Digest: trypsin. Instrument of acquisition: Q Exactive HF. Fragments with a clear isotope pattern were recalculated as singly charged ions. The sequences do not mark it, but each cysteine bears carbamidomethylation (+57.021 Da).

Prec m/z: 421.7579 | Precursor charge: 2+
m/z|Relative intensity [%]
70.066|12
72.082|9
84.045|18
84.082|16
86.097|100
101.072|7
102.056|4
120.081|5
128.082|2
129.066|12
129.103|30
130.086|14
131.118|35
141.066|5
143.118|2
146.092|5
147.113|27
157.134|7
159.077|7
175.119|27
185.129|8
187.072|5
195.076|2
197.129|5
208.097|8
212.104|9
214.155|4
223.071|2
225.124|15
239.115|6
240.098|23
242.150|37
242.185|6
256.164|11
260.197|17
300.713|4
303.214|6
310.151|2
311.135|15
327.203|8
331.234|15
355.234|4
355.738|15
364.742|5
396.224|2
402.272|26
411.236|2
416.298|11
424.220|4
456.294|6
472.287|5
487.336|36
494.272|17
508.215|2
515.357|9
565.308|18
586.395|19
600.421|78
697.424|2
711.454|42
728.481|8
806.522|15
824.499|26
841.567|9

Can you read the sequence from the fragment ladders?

Precursor m/z = 421.7579, charge = 2+, neutral mass = 841.501 Da.

The y series is read from the C-terminus and starts from water plus a proton (19.018):
y1 147.113: +128.095 = K
y2 260.197: +113.084 = L/I
y3 331.234: +71.037 = A
y4 402.272: +71.038 = A
y5 515.357: +113.085 = L/I
y6 586.395: +71.038 = A
From the last y ion up to MH+: 256.11 = possibly Q + Q

These steps get as far as <256.11>ALAALK, leaving the gaps open. Mass does not tell L from I, so L stands for either.

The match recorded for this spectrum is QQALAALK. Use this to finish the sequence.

QQ accounts for the 256.11 gap (calc. 256.117).
Total: 841.502 Da calculated, 841.501 Da from the precursor.

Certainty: near certain, 99%
Fragment assignments:
147.113 → y1
260.197 → y2
331.234 → y3
402.272 → y4
515.357 → y5
586.395 → y6
129.103 → y1-H2O
130.086 → y1-NH3
242.185 → y2-H2O
697.424 → y7-NH3
239.115 → b2-H2O
240.098 → b2-NH3
310.151 → b3-H2O
311.135 → b3-NH3
424.220 → b4-NH3
494.272 → b5-H2O
565.308 → b6-H2O
101.072 → a1
256.164 → internal ALA
327.203 → internal ALAA
84.045 → Q-NH3 immonium
84.082 → K-NH3 immonium
86.097 → L/I immonium